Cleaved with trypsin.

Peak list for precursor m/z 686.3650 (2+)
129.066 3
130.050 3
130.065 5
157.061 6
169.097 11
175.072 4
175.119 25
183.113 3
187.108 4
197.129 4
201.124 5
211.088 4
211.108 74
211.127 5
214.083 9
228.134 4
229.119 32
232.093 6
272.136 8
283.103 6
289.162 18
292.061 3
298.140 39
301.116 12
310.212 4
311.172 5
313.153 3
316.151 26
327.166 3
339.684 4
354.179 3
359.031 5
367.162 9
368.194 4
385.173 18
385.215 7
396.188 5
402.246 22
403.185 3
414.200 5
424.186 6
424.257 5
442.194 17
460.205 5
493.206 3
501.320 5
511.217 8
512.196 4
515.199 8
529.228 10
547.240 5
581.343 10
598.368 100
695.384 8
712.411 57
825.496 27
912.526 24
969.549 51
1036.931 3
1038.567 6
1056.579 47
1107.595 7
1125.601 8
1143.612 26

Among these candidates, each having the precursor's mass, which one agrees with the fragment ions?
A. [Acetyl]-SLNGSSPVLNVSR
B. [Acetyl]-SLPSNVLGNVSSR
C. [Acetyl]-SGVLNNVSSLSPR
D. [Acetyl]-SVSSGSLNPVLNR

Best fit: D

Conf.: firm, 99%
Explained peaks: y1+ = 175.119 | y2+ = 289.162 | y3+ = 402.246 | y4+ = 501.320 | y5+ = 598.368 | y6+ = 712.411 | y7+ = 825.496 | y8+ = 912.526 | y9+ = 969.549 | y10+ = 1056.579 | y11+ = 1143.612 | b1+ = 130.050 | b2+ = 229.119 | b3+ = 316.151 | b4+ = 403.185 | b5+ = 460.205 | b6+ = 547.240 | y2-NH3+ = 272.136 | y5-NH3+ = 581.343 | y6-NH3+ = 695.384 | y10-H2O+ = 1038.567 | y11-H2O+ = 1125.601 | b2-H2O+ = 211.108 | b3-H2O+ = 298.140 | b4-H2O+ = 385.173 | b5-H2O+ = 442.194 | b6-H2O+ = 529.228 | a2+ = 201.124 | internal-SS-H2O = 157.061 | internal-VS-H2O = 169.097 | internal-SS = 175.072 | internal-VS = 187.108 | internal-PV = 197.129 | internal-SSG-H2O = 214.083 | internal-LN = 228.134 | internal-SSG = 232.093 | internal-PVL = 310.212 | internal-NPV = 311.172 | internal-LNPV = 424.257